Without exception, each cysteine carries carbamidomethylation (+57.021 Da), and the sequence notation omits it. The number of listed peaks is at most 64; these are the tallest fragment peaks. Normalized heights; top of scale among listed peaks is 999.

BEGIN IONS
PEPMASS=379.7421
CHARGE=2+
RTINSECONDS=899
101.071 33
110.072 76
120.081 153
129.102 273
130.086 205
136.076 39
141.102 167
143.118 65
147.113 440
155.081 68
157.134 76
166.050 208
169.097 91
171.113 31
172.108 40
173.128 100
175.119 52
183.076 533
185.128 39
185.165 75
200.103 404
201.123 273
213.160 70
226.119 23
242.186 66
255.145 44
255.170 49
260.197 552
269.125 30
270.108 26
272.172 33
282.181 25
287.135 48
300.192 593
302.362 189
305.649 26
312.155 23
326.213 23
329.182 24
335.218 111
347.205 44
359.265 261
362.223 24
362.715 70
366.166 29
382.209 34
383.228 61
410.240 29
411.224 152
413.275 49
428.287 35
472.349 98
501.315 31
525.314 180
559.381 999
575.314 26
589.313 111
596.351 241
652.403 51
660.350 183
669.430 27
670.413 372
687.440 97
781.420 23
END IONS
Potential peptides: {"AQSIVIK": "99%"}
Mods: none
Chemical formula: C34H63N9O10
Bond coverage: 6 of 6
Organism: Legionella pneumophila
Peak assignments: 559.381 [y5], 300.192 [internal SIV], 260.197 [y2], 183.076 [b2-17], 147.113 [y1], 200.103 [b2], 670.413 [y6-17], 201.123 [internal SI], 129.102 [y1-18], 359.265 [y3], 130.086 [y1-17], 335.218 [y6-18(2+)], 173.128 [internal SI-28], 472.349 [y4], 687.440 [y6], 185.165 [internal IV-28], 213.160 [internal IV], 242.186 [y2-18], 413.275 [internal SIVI], 287.135 [b3], 172.108 [a2], 382.209 [b4-18], 101.071 [immonium Q], 269.125 [b3-18], 669.430 [y6-18], 270.108 [b3-17], 282.181 [internal SIV-18], 329.182 [internal QSI]

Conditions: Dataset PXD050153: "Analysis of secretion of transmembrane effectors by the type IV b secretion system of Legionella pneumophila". Sampled organism(s): Legionella pneumophila. Cleavage enzyme: trypsin. For these measurements the instrument was Q Exactive and fragmentation was done by HCD.